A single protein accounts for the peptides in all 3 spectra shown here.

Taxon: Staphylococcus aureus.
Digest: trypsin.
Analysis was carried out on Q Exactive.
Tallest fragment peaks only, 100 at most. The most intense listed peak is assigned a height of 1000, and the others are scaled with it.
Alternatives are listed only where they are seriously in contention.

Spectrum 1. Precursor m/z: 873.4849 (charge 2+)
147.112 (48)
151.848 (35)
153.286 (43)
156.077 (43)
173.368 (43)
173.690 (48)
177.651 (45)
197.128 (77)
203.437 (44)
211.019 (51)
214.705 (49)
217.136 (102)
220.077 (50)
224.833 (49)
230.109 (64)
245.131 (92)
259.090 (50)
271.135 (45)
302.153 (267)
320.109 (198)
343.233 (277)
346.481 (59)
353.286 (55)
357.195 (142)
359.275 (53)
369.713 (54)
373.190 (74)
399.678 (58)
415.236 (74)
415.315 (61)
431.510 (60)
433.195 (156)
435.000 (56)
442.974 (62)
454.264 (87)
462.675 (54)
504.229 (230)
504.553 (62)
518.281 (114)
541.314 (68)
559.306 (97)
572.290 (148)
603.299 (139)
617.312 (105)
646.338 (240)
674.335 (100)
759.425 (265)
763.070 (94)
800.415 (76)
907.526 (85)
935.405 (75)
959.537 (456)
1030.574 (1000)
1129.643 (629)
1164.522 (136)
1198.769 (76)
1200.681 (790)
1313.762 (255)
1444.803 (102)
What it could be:
1) IGMMLAVASLLSSEPVK | almost certain, 99%
Peak assignments: 1030.57 = y10, 1200.68 = y12, 1129.64 = y11, 959.54 = y9, 343.23 = y3, 302.15 = b3, 759.43 = y7, 1313.76 = y13, 646.34 = y6, 320.11 = internal GMM, 433.20 = b4, 617.31 = b6, 1444.80 = y14, 217.14 = internal ML-CO, 559.31 = y5, 245.13 = internal ML, 454.26 = y4-H2O, 197.13 = internal PV, 415.24 = internal MLAV, 147.11 = y1

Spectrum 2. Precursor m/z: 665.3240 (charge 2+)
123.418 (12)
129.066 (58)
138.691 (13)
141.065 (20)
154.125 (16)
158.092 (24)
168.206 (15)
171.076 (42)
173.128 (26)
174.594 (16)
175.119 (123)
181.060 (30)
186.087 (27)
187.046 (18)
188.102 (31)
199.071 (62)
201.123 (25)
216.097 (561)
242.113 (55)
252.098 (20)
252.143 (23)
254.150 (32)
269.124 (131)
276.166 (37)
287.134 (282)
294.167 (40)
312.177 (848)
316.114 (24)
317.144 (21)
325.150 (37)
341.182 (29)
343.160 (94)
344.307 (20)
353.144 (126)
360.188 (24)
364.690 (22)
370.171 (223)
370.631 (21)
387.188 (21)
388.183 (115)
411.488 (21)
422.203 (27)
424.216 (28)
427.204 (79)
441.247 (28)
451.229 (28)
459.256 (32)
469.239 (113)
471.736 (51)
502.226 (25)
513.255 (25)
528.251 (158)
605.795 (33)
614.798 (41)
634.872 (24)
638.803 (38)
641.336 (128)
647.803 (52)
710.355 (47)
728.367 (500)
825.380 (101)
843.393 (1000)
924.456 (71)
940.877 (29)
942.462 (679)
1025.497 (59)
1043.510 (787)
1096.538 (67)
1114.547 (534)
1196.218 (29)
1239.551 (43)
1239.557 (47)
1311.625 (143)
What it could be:
1) TNATVDSLTDHR | almost certain, 99%
Peak assignments: 843.39 = y7, 312.18 = y2, 1043.51 = y9, 942.46 = y8, 216.10 = b2, 1114.55 = y10, 728.37 = y6, 287.13 = b3, 370.17 = b4-H2O, 528.25 = y4, 269.12 = b3-H2O, 641.34 = y5, 175.12 = y1, 388.18 = b4, 469.24 = b5-H2O, 825.38 = y7-H2O, 427.20 = y3, 924.46 = y8-H2O, 1096.54 = y10-H2O, 199.07 = b2-NH3, 1025.50 = y9-H2O, 471.74 = y8^2+, 710.36 = y6-H2O, 614.80 = y11^2+, 294.17 = y2-H2O, 605.80 = y11-H2O^2+, 188.10 = a2, 422.20 = y7^2+, 186.09 = internal NA, 173.13 = internal TV-CO, 201.12 = internal TV, 513.26 = y9-H2O^2+, 360.19 = a4, 158.09 = y1-NH3, 364.69 = y6^2+, 387.19 = internal ATVD

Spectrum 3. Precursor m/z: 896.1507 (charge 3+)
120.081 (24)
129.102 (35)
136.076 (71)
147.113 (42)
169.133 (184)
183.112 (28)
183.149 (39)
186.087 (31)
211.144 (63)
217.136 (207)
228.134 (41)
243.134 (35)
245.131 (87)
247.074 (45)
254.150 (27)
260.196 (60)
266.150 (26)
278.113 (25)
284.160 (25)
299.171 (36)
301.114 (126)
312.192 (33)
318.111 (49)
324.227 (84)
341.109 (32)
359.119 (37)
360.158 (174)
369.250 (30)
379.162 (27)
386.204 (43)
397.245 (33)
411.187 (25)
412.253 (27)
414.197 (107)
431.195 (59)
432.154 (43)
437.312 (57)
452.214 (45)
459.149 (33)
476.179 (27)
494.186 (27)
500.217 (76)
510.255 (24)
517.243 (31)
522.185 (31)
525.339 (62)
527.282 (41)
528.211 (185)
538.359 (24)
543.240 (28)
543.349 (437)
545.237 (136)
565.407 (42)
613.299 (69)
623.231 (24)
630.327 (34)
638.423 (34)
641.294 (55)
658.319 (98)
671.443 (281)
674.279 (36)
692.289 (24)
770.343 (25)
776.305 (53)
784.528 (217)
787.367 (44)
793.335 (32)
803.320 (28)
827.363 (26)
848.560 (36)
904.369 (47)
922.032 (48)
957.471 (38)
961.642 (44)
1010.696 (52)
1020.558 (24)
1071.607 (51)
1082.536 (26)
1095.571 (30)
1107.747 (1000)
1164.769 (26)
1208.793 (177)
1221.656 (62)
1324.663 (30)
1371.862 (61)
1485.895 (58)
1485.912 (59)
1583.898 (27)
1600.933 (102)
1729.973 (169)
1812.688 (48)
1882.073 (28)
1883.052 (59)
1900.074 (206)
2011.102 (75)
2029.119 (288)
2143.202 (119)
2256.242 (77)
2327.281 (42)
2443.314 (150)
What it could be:
1) LMDANIEGIEDNYTPLIIKPSVIK | almost certain, 99%
Peak assignments: 1107.75 = y10, 543.35 = y5, 2029.12 = y18, 671.44 = y6, 784.53 = y7, 217.14 = a2, 1900.07 = y17, 528.21 = b5-NH3, 1208.79 = y11, 360.16 = b3, 1729.97 = y15, 545.24 = b5, 301.11 = internal DAN, 414.20 = internal DANI, 1600.93 = y14, 658.32 = b6, 245.13 = b2, 324.23 = internal PLI, 2256.24 = y20, 2011.10 = y18-H2O, 136.08 = imm Y, 211.14 = internal PL, 525.34 = y5-H2O, 1221.66 = y22^2+, 1371.86 = y12, 260.20 = y2, 1883.05 = y17-NH3, 431.20 = b4, 1485.91 = y13, 437.31 = internal PLII, 641.29 = b6-NH3, 1010.70 = y9, 1071.61 = y19^2+, 318.11 = internal MDA, 922.03 = y16^2+, 247.07 = internal MD, 787.37 = b7, 432.15 = internal MDAN, 147.11 = y1, 2327.28 = y21, 565.41 = internal PLIIK, 228.13 = internal NI, 183.15 = internal PL-CO, 957.47 = b9, 359.12 = internal EDN, 299.17 = internal ANI, 243.13 = internal IE, 129.10 = y1-H2O, 630.33 = a6, 397.25 = internal PSVI, 312.19 = internal TPL, 341.11 = internal EDN-H2O, 186.09 = internal AN, 517.24 = a5, 522.19 = internal EDNY, 1882.07 = y17-H2O, 494.19 = internal DNYT, 379.16 = internal NYT, 1583.90 = y14-NH3, 412.25 = internal KPSV, 827.36 = b8-NH3, 266.15 = internal PSV-H2O, 770.34 = b7-NH3, 284.16 = internal PSV, 278.11 = internal NY

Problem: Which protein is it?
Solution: 3-phosphoshikimate 1-carboxyvinyltransferase (aroA, P63584).

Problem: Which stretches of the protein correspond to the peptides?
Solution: LMDANIEGIEDNYTPLIIKPSVIK (134-157), TNATVDSLTDHR (379-390), IGMMLAVASLLSSEPVK (391-407).

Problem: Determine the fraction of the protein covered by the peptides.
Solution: Covered residues: 53/432 (12%).